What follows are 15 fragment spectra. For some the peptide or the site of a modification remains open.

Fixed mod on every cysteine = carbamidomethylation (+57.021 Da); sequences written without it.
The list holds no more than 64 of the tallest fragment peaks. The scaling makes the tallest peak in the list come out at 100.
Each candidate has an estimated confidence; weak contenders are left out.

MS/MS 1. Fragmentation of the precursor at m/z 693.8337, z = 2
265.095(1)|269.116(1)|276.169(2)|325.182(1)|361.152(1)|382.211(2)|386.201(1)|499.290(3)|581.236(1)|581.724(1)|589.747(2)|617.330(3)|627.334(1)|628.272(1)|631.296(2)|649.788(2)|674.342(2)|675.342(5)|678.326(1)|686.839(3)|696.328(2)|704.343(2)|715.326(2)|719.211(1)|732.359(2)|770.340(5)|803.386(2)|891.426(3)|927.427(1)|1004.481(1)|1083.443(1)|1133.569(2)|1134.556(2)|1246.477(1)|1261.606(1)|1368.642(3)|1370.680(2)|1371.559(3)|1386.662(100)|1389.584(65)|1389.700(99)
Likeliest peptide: NSRPEAN[Deamidated]EALER - 65%
Fragment annotation: p = 1386.662; b7 = 770.340; y5 = 617.330; y7 = 803.386; y6 = 732.359; y6-17 = 715.326

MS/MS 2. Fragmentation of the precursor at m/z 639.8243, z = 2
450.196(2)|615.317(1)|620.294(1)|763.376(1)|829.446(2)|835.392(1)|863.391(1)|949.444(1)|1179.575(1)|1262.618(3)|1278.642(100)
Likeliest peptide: VNVDAVGGEALGR and a sodium ion in place of a proton (+21.982 Da), position not fixed by the fragments - 40%
Fragment annotation: p = 1278.642; y9 = 829.446; b4 = 450.196; b9 = 863.391; y12 = 1179.575; a9 = 835.392; y10-17 = 949.444; b6 = 620.294

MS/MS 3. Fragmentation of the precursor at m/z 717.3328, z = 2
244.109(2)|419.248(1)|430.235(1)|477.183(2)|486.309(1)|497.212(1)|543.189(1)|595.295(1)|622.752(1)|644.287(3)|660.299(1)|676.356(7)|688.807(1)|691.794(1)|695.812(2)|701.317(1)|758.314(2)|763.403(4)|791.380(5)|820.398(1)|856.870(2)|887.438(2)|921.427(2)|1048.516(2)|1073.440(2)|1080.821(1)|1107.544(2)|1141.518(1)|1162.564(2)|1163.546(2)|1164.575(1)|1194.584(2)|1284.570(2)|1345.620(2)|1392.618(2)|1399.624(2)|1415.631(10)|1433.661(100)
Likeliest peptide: [Delta:H(2)C(2)]-NMNKEDEGEITK - 35%
Fragment annotation: p = 1433.661; y6 = 676.356; y7 = 791.380; b11^2 = 644.287; y10 = 1162.564; a2 = 244.109; b9 = 1073.440; b6 = 758.314; y9 = 1048.516; b4-17 = 497.212

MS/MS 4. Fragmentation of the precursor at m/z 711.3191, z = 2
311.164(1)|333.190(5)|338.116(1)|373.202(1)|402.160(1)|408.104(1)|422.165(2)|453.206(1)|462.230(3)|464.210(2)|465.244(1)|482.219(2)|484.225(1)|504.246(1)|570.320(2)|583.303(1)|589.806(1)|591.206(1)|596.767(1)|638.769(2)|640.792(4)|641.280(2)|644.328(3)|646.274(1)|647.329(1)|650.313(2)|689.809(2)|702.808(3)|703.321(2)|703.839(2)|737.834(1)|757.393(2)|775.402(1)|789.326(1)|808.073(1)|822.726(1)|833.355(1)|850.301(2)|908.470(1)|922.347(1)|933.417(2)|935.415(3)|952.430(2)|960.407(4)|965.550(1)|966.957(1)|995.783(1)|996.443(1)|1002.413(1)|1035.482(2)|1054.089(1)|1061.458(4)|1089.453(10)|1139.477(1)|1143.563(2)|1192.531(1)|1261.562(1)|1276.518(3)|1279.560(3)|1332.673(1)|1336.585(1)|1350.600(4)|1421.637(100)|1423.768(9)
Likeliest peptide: AASGTTGTYQEWK + a sodium ion in place of a proton (+21.982 Da) (site open) - 40%
Fragment annotation: p = 1421.637; b11 = 1089.453; y2 = 333.190; a11 = 1061.458; y12 = 1350.600; p-17^2 = 702.808; y11 = 1279.560; y7 = 933.417; y10^2 = 596.767; y11-18 = 1261.562; y10 = 1192.531; y3 = 484.225

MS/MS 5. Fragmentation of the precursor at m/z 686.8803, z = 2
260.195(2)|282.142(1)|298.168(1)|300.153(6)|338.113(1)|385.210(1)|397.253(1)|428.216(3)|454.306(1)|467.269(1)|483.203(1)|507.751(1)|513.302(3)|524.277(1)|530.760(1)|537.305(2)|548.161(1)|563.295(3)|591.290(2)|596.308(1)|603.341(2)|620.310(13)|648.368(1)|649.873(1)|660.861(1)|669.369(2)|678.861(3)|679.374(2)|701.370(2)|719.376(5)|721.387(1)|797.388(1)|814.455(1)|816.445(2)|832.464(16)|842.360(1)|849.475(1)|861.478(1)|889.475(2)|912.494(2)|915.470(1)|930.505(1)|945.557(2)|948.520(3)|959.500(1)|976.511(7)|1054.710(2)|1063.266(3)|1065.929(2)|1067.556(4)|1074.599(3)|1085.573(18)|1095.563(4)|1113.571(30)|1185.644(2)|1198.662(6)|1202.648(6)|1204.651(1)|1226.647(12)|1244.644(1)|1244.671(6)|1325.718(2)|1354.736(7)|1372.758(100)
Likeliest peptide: no reliable match

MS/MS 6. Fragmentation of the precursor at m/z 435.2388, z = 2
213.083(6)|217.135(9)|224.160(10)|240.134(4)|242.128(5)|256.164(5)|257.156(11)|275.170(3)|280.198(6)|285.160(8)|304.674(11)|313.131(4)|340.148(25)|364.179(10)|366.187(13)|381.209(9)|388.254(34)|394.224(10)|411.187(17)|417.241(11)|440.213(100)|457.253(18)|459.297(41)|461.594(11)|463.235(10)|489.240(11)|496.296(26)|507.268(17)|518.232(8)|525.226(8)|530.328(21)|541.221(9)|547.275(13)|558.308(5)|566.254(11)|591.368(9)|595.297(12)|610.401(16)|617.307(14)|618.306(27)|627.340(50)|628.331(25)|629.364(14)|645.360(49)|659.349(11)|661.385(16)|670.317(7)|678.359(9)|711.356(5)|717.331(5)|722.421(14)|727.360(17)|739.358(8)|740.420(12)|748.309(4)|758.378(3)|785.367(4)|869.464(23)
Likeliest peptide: EID[Dehydrated]AALQK - 65%; E[Dehydrated]IDAALQK - 25%
Organism: Homo sapiens
Fragment annotation for the leading candidate: y6 = 627.340; y4 = 459.297; y3 = 388.254; b3 = 340.148; p = 869.464; y5 = 530.328; b4 = 411.187; y7-18 = 722.421; y7 = 740.420; b6 = 595.297; y5-17^2 = 257.156; internal-AAL = 256.164; y2 = 275.170

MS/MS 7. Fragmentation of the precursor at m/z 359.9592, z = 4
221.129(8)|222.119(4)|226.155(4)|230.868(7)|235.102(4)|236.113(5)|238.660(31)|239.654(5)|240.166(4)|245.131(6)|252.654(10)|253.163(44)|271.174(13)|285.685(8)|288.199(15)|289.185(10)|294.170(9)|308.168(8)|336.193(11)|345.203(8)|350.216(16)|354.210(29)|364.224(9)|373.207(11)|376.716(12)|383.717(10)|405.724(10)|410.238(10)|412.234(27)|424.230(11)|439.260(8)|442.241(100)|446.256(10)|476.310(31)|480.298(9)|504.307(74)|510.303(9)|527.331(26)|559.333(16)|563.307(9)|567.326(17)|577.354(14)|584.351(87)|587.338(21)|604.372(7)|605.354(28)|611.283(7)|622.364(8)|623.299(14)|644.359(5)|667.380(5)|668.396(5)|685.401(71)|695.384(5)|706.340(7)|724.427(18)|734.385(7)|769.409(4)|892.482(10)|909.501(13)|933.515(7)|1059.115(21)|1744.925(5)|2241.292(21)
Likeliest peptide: IRPHTFTGLS[Dehydrated]GLR - 85%
Precursor error: +2.0 ppm | Explained intensity: 49% | Organism: Homo sapiens
Fragment annotation: y6 = 584.351; b4 = 504.307; y7 = 685.401; b2-17 = 253.163; a4 = 476.310; b5 = 605.354; y5 = 527.331; b5-18 = 587.338; y6-17 = 567.326; b3-17 = 350.216; y2 = 288.199; a5 = 577.354; y2-17 = 271.174; b6^2 = 376.716; b4^2 = 252.654; b8-18 = 892.482; b5-18^2 = 294.170; y5-17 = 510.303; y9 = 933.515; y7-18 = 667.380

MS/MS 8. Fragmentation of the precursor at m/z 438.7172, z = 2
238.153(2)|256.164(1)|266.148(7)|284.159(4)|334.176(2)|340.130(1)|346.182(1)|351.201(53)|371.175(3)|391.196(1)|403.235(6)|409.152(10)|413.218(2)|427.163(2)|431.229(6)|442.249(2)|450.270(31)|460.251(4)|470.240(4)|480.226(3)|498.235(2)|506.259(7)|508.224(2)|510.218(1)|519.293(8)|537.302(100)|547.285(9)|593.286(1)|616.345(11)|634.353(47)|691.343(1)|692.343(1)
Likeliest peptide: [Glu->pyro-Glu]-EMPSVFGK - 75%
Fragment annotation: y5 = 537.302; y3 = 351.201; y6 = 634.353; y4 = 450.270; y6-18 = 616.345; b4-18 = 409.152; y5-18 = 519.293; internal-PSV-18 = 266.148; internal-PSVF = 431.229; internal-PSV = 284.159; y3-17 = 334.176; b4 = 427.163; b5-18 = 508.224; internal-SVFG = 391.196; b3 = 340.130

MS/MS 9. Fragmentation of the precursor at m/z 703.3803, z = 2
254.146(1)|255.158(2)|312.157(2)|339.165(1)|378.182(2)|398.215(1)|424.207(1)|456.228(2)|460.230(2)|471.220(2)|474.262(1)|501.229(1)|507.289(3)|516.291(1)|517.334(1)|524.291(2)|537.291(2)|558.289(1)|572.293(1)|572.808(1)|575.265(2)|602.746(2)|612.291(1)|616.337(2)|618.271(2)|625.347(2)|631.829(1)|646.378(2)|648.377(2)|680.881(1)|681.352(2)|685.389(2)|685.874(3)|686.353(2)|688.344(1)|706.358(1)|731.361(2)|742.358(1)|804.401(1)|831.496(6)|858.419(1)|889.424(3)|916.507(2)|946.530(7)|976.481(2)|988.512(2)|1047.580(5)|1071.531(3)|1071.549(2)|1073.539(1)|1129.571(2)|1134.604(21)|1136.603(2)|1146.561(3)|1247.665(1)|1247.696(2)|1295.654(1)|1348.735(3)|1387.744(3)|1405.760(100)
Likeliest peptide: GTLSTDKGESLGIK - 99%
Precursor error: +0.0 ppm | Explained intensity: 70% | Organism: Homo sapiens
Fragment annotation: p = 1405.760; y11 = 1134.604; y9 = 946.530; y8 = 831.496; y10 = 1047.580; y13 = 1348.735; b9 = 889.424; b12 = 1146.561; b11-18 = 1071.531; y10^2 = 524.291; b6 = 575.265; y7-18 = 685.389; y6 = 646.378; y12 = 1247.696; y5 = 517.334; b3-18 = 254.146

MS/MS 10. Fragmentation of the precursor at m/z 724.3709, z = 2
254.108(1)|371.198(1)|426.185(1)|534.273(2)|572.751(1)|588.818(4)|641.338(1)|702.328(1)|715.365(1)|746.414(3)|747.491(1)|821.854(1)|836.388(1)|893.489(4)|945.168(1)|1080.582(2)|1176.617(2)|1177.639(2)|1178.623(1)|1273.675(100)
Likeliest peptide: SSPPWFIVDRPF - 90%
Precursor error: -1.6 ppm | Explained intensity: 88% | Organism: Homo sapiens
Fragment annotation: y10 = 1273.675; y9^2 = 588.818; y7 = 893.489; y6 = 746.414; y4 = 534.273; y9 = 1176.617; b6 = 702.328; p-18^2 = 715.365

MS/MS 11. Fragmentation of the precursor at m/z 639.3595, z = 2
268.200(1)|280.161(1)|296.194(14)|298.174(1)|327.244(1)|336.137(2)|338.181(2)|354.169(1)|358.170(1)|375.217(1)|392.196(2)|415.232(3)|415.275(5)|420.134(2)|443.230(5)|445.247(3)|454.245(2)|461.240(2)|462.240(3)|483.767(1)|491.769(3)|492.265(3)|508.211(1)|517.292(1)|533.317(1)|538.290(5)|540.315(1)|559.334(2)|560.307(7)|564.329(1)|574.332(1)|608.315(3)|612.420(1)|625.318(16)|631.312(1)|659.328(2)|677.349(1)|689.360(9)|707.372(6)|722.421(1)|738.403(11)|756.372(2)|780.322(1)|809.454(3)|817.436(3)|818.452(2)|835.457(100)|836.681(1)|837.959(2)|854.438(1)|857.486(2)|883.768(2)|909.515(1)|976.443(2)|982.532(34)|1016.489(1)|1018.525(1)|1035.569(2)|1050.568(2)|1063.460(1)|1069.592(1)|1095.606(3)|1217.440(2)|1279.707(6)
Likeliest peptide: [Delta:H(2)C(2)]-VGIFPISYVEK - 85%
Precursor error: -1.8 ppm | Explained intensity: 68% | Organism: Homo sapiens
Fragment annotation: y7 = 835.457; y8 = 982.532; y5 = 625.318; b3 = 296.194; y6 = 738.403; internal-PISYV = 560.307; y4 = 538.290; internal-GIFP = 415.232; y8^2 = 491.769; y9 = 1095.606; y7-18 = 817.436; internal-FPIS = 445.247; internal-PISY = 461.240; internal-PIS = 298.174; y3 = 375.217; a3 = 268.200; b5 = 540.315; b7-18 = 722.421

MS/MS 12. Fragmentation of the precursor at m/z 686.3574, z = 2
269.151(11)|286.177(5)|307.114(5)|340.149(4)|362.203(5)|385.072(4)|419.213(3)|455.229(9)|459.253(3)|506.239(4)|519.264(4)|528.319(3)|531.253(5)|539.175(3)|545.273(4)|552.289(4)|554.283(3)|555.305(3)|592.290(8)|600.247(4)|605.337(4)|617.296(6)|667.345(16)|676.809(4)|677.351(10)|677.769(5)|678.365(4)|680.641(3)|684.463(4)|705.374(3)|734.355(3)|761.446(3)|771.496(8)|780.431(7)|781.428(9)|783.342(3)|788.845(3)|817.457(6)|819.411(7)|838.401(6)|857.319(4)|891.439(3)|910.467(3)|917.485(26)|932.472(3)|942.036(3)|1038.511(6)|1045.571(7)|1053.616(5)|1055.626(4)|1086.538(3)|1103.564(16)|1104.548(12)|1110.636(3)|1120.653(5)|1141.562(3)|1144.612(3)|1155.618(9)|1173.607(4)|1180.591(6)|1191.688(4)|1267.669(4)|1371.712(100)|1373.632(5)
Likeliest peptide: [Delta:H(2)C(2)]-IEWHLNAFSTK - 85%
Precursor error: +1.4 ppm | Explained intensity: 50% | Organism: Homo sapiens
Fragment annotation: p = 1371.712; y8 = 917.485; y6 = 667.345; y9 = 1103.564; b2 = 269.151; p-18^2 = 677.351; b3 = 455.229; b4 = 592.290; y7 = 780.431; b6 = 819.411; b8^2 = 519.264; y9^2 = 552.289; y8^2 = 459.253; b5 = 705.374; y9-17 = 1086.538

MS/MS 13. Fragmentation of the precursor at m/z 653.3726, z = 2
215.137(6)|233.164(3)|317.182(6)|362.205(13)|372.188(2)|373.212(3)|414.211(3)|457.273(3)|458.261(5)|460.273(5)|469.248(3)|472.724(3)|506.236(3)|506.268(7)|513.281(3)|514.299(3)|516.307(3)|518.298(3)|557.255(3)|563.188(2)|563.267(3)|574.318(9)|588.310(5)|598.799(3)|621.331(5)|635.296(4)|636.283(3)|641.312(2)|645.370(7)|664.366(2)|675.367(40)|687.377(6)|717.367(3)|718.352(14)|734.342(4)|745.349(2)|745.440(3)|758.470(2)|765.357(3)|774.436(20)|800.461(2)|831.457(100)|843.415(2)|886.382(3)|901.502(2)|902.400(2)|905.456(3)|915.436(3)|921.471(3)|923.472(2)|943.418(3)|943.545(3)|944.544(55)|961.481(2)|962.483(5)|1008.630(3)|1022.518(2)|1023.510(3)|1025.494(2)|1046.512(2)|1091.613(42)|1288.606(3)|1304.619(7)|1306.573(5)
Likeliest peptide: TLFLGVTNLQ[Deamidated]AK - 80%; TLFLGVTN[Deamidated]LQAK - 15%
Organism: Homo sapiens
Fragment annotation for the leading candidate: y8 = 831.457; y9 = 944.544; y10 = 1091.613; y6 = 675.367; y7 = 774.436; b3 = 362.205; y5 = 574.318; b2 = 215.137; y4 = 460.273; b5-18 = 514.299; b4-18 = 457.273; internal-GVTN = 372.188

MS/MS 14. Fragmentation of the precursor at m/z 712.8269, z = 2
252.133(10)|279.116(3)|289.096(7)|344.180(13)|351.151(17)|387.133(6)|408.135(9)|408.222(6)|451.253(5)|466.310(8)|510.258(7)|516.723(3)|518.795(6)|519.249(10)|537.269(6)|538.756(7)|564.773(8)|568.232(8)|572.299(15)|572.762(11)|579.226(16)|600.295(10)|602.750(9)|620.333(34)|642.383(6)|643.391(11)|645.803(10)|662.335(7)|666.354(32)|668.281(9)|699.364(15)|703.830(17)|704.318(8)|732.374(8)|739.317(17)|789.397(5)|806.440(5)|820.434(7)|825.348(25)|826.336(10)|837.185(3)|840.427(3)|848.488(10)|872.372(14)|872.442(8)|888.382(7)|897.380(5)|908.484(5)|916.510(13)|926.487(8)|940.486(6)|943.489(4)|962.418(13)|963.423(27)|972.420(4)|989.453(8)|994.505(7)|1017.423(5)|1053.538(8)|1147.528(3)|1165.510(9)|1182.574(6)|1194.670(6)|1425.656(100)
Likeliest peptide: FMALHCQEFGGK - 75%
Fragment annotation: y7 = 825.348; a5 = 572.299; y8 = 962.418; y5-18 = 519.249; b5 = 600.295; b10-17^2 = 602.750; y10-18^2 = 564.773; p-17^2 = 704.318; b7 = 888.382; y5 = 537.269; y4 = 408.222; b8 = 1017.423; b2 = 279.116

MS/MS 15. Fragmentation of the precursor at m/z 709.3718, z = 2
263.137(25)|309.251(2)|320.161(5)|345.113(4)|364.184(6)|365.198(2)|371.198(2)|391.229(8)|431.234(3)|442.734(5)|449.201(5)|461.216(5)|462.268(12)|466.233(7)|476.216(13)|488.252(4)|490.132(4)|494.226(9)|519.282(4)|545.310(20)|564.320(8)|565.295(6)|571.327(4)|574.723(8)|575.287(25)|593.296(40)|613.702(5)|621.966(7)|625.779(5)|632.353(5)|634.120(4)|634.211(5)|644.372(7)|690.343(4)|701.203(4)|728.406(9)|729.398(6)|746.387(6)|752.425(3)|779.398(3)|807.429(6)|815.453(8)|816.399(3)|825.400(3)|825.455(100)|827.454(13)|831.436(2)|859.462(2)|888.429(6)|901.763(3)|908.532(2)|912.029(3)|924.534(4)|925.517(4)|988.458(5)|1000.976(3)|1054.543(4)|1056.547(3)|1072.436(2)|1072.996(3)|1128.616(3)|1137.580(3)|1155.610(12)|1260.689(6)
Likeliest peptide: VSSGYVPPPVATPF - 85%
Precursor error: +0.1 ppm | Explained intensity: 53% | Organism: Homo sapiens
Fragment annotation: y8 = 825.455; b6 = 593.296; b6-18 = 575.287; y2 = 263.137; b5-18 = 476.216; b12 = 1155.610; b5 = 494.226; y7 = 728.406; a5 = 466.233; y3 = 364.184; y8-18 = 807.429; internal-GYV = 320.161; b7 = 690.343; b11 = 1054.543; y9 = 924.534; b12-18 = 1137.580

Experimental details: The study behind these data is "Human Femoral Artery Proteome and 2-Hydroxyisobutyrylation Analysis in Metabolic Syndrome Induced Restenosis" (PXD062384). Biological source: Homo sapiens. The enzyme used for digestion was trypsin. The mass spectrometer was timsTOF Pro. These are deconvoluted peaks, so an ion of higher charge, the precursor included, can appear at its 1+ m/z.